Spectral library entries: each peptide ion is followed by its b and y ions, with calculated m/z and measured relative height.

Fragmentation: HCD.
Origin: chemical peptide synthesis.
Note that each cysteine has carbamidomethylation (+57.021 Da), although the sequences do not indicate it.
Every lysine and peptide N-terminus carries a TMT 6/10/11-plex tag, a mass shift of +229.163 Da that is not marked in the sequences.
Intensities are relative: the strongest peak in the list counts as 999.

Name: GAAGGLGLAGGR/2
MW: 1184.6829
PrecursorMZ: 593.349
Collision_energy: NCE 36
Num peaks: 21
175.119 999 y1
232.140 40 y2
287.192 180 b1
289.162 50 y3
358.229 240 b2
360.199 80 y4
429.266 200 b3
486.287 80 b4
530.305 220 y6
543.309 190 b5
643.389 80 y7
656.393 260 b6
700.410 110 y8
713.414 789 b7
757.432 300 y9
826.498 440 b8
828.469 370 y10
897.536 340 b9
899.506 230 y11
954.557 140 b10
1011.578 260 b11

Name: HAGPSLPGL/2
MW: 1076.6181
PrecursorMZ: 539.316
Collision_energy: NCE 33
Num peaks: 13
132.102 10 y1
189.123 30 y2
286.176 999 y3
296.674 20 b4 2+
340.190 140 b5 2+
367.229 80 b1
396.732 50 b6 2+
399.260 20 y4
438.266 90 b2
473.769 40 b8 2+
495.288 130 b3
679.372 190 b5
792.457 400 b6

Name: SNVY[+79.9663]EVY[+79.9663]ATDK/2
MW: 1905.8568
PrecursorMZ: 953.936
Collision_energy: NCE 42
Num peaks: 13
317.202 270 b1
376.276 999 y1
431.245 619 b2
491.303 190 y2
530.314 440 b3
592.350 180 y3
663.387 210 y4
773.343 150 b4
902.386 250 b5
906.417 60 y5
1001.454 130 b6
1005.486 40 y6
1244.484 30 b7